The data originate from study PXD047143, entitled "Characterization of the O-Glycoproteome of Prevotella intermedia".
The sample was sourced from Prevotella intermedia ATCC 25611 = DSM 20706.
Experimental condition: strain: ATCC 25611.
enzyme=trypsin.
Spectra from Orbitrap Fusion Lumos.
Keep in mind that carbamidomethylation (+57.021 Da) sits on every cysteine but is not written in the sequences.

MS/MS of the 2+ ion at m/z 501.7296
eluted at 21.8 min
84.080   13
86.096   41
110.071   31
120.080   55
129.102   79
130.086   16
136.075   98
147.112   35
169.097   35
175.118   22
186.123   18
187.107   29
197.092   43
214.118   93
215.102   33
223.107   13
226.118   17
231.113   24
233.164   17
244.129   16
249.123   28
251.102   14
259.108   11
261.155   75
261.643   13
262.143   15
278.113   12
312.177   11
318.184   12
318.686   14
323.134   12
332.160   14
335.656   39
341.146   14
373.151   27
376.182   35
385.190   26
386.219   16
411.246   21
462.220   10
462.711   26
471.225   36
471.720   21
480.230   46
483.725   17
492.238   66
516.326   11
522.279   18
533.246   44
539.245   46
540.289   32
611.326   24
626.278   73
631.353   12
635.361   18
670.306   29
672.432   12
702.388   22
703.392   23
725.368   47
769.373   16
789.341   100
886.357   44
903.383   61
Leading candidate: VNYSYDNK
Conf.: near certain
Modifications: none; Chemical formula: C44H63N11O16; Theoretical neutral mass: 1001.4454 Da; Mass error: -0.8 ppm; Bonds covered: 7 of 7
Explained peaks:
  84.080 Imm-K-NH3
  129.102 y1-H2O
  130.086 y1-NH3
  136.075 Imm-Y
  147.112 y1
  186.123 a2
  197.092 b2-NH3
  214.118 b2
  244.129 y2-NH3
  261.155 y2
  376.182 y3
  539.245 y4
  626.278 y5
  789.341 y6
  886.357 y7-NH3
  903.383 y7
Likely interfering peptide: HRVELYADNVRK/3 at m/z 500.61, with y4 516.326, b4 522.279, y5 631.353, b5 635.361, y6 702.388